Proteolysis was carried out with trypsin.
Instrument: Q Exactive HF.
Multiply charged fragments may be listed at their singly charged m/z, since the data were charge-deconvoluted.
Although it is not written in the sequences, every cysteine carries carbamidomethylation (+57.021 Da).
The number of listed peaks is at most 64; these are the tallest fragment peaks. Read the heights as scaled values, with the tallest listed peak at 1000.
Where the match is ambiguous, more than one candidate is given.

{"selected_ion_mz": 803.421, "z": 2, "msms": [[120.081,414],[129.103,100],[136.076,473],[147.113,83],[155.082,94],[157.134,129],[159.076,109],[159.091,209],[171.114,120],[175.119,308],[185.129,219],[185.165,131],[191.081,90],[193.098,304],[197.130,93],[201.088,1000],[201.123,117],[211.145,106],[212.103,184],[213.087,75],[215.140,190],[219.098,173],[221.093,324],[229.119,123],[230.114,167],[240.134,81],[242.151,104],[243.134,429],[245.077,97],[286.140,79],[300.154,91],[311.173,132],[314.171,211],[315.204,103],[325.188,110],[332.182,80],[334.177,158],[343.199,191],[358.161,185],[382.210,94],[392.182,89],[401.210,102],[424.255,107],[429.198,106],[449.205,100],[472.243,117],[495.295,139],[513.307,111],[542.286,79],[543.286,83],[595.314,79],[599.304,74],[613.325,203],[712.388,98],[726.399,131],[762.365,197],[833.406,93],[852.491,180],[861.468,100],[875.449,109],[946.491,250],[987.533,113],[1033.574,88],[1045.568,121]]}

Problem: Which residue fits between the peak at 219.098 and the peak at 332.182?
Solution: The observed gap, 113.084, agrees with the residue mass of leucine or isoleucine (L/I), 113.084.

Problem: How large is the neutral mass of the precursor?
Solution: Take the m/z, subtract 1.00728, multiply what remains by 2, and you get 1604.827 Da.

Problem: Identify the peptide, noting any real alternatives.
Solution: GYLDELALAVASALEA
Confidence: 99%

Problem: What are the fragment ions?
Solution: 136.076 imm. Y, 193.098 a2, 201.088 y2-H2O, 212.103 internal-ASA-H2O, 219.098 y2, 221.093 b2, 230.114 internal-ASA, 242.151 internal-AVA, 314.171 y3-H2O, 332.182 y3, 334.177 b3, 343.199 internal-ASAL, 358.161 internal-LDE, 392.182 internal-YLD, 429.198 internal-DELA, 449.205 b4, 472.243 y5-H2O, 543.286 y6-H2O, 762.365 b7, 875.449 b8, 946.491 b9, 1045.568 b10